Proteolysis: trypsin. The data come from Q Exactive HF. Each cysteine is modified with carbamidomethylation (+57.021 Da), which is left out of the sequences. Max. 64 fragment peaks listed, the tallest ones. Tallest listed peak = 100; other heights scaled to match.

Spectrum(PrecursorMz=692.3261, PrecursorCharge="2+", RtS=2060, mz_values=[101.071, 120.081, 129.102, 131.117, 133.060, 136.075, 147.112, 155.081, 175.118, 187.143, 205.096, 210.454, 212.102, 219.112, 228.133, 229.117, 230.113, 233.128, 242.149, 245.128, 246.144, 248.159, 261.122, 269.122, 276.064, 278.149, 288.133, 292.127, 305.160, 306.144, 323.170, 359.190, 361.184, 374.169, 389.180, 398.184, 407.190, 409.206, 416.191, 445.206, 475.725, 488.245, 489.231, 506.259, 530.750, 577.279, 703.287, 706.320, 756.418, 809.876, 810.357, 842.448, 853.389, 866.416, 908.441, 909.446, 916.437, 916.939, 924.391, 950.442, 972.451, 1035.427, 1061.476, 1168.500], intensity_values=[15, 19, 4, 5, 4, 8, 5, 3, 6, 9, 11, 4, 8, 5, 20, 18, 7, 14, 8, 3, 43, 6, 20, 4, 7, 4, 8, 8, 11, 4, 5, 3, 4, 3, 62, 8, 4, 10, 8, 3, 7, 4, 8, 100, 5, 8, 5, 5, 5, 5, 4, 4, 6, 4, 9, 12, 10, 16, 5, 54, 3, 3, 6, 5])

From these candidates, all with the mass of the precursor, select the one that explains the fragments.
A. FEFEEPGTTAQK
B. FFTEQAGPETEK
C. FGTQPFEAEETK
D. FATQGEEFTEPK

C

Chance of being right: 0.99
Interpreted peaks: y1 +K = 147.112, y2 +T = 248.159, y5 +AEE = 577.279, y6 +E = 706.320, y7 +F = 853.389, y8 +P = 950.442, y8 2+ = 475.725, b2 +FG = 205.096, b3 +T = 306.144, y1-H2O = 129.102, y3-H2O = 359.190, y9-NH3 = 1061.476, y9-H2O 2+ = 530.750, b3-H2O = 288.133, b4-H2O = 416.191, a3 = 278.149, internal-PFE = 374.169, internal-PFEA = 445.206, internal-PFEAEE = 703.287, immonium Q = 101.071, immonium F = 120.081